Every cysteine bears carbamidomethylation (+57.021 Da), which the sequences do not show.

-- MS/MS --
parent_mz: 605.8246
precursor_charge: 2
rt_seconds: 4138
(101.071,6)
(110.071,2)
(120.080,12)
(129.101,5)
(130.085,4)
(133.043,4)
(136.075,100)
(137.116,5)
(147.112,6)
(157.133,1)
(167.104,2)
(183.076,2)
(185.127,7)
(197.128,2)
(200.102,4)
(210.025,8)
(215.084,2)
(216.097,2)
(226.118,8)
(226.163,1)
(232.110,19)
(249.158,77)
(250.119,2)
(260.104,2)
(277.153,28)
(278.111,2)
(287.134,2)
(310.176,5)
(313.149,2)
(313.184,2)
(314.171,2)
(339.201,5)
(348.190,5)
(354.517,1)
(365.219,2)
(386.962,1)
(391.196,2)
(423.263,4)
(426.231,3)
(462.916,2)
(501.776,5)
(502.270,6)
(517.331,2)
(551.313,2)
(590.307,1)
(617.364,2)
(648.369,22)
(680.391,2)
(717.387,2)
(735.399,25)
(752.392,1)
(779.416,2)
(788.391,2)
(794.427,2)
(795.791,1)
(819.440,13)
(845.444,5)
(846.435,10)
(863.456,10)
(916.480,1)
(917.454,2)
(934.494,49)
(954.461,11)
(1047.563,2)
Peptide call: YLAQSPQLYK (prob. 0.99)
Chemical formula: C57H87N13O16
Intensity explained: 76%
From protein: Aspartate--tRNA ligase, cytoplasmic (DARS1, P14868)
Residues: 245-254
Residues the ladder does not order: Y1-L2
Assigned peaks: {"101.071": "immonium Q", "129.101": "y1-H2O", "130.085": "y1-NH3", "136.075": "immonium Y", "147.112": "y1", "157.133": "internal-LA-CO", "185.127": "internal-LA", "200.102": "internal-AQ", "216.097": "internal-QS", "226.118": "internal-PQ", "249.158": "a2", "277.153": "b2", "287.134": "internal-AQS", "310.176": "y2", "313.149": "internal-QSP", "313.184": "internal-LAQ", "339.201": "internal-PQL", "348.190": "b3", "423.263": "y3", "426.231": "internal-SPQL", "551.313": "y4", "648.369": "y5", "717.387": "y6-H2O", "735.399": "y6", "788.391": "b7", "845.444": "y7-H2O", "846.435": "y7-NH3", "863.456": "y7", "916.480": "y8-H2O", "934.494": "y8"}

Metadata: The sample under study is from Homo sapiens. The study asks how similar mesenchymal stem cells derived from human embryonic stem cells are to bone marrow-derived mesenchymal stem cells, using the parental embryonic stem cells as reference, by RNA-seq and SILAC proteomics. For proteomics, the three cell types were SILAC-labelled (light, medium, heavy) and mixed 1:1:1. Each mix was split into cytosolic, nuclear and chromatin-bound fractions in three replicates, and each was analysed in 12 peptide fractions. Sample details: material: cultured cells; method: SILAC triplex (light, medium, heavy), Q Exactive HCD DDA; mixed cell types: embryonic stem cells, embryonic stem cell-derived MSC, bone marrow-derived MSC; extract: chromatin-bound protein fraction; fraction: 11. Fragmentation mode: HCD.